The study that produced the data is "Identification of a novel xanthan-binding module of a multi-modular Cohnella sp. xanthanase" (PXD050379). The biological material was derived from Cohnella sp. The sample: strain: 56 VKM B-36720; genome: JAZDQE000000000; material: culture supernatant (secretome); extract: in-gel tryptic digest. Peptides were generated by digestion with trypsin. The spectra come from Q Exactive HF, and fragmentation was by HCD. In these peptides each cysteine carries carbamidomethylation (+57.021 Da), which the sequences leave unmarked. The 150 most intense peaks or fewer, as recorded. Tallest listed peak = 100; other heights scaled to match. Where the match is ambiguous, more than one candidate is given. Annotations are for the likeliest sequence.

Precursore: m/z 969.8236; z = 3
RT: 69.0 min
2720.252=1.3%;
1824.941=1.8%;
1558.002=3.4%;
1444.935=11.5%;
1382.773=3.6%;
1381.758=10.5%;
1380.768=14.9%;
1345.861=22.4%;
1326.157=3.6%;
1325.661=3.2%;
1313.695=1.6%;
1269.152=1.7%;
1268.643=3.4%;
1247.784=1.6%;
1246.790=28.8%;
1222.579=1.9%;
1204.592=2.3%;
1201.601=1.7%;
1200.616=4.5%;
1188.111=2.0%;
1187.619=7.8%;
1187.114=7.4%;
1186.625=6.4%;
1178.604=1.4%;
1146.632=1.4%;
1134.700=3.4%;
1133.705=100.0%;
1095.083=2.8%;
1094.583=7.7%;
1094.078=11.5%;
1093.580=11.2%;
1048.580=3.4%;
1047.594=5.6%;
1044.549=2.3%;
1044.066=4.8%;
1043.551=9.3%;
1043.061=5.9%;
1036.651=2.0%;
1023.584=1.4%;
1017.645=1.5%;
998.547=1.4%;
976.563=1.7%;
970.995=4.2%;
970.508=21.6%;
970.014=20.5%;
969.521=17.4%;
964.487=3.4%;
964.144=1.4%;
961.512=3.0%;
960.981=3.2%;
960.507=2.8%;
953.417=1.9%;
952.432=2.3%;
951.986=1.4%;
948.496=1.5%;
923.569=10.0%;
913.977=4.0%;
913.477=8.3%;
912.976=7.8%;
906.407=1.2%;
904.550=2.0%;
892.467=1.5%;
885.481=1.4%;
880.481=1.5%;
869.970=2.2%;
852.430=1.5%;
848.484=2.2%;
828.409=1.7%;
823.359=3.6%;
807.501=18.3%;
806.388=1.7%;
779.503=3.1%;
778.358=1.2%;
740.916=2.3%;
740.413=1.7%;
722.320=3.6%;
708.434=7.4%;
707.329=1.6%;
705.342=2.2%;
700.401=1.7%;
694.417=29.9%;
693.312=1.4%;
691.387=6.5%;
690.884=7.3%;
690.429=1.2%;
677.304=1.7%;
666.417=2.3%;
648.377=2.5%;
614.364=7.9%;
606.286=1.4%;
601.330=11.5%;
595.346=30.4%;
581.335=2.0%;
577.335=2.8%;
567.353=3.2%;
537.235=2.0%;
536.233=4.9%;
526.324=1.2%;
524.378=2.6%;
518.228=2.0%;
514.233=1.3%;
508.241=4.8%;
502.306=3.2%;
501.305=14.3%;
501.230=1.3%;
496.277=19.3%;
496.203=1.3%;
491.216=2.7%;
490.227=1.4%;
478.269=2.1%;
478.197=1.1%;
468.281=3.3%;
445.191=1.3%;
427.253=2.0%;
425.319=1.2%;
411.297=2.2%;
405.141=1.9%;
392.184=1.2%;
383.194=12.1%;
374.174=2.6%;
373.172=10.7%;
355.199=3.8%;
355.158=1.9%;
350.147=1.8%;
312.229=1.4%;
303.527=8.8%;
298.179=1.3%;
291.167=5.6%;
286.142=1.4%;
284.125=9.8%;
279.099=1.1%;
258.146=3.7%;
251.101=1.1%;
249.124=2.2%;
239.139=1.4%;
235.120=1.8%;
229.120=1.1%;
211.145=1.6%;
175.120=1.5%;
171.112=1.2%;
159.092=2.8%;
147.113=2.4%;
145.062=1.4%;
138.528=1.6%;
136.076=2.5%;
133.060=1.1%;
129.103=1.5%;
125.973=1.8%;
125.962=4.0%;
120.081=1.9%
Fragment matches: y1 +K at 147.113, y3 +SG at 291.167, y5 +PI at 501.305, y6 +F at 648.377, y8 +SL at 848.484, y9 +Q at 976.563, y10 +A at 1047.594, y13 +PHV at 1380.768, y13++ at 690.884, y19++ at 1043.061, y20++ +T at 1093.580, y21++ +W at 1186.625, y23++ +DY at 1325.661, b2 +SG at 145.062, b3 +L at 258.146, b4 +D at 373.172, b5 +Y at 536.233, b6 +W at 722.320, b7 +T at 823.359, y1-H2O at 129.103, y18-H2O++ at 960.507, b4-H2O at 355.158, b5-H2O at 518.228, b8-H2O at 952.432, a5 at 508.241, parent-NH3+++ at 964.144, int(GLD) at 286.142, int(PIS) at 298.179, int(PISG) at 355.199, int(LDY) at 392.184, int(VSEE) at 445.191, Imm-F at 120.081, Imm-Y at 136.076, Imm-W at 159.092, b4 isotope at 374.174, y5 isotope at 502.306, b5 isotope at 537.235, y13++ isotope at 691.387, parent-NH3+++ isotope at 964.487, y20++ isotope at 1094.078, y20++ 2nd isotope at 1094.583, y20++ 3rd isotope at 1095.083, y23++ isotope at 1326.157
Candidate sequences:
#1 SGLDYWTFVSEELPHVAQSLFPISGK - 99%
Backbone bonds with an ion: 14 of 25
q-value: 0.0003
Protein match: Alpha/beta hydrolase family protein (KB449_20020, A0ABT6TLY1)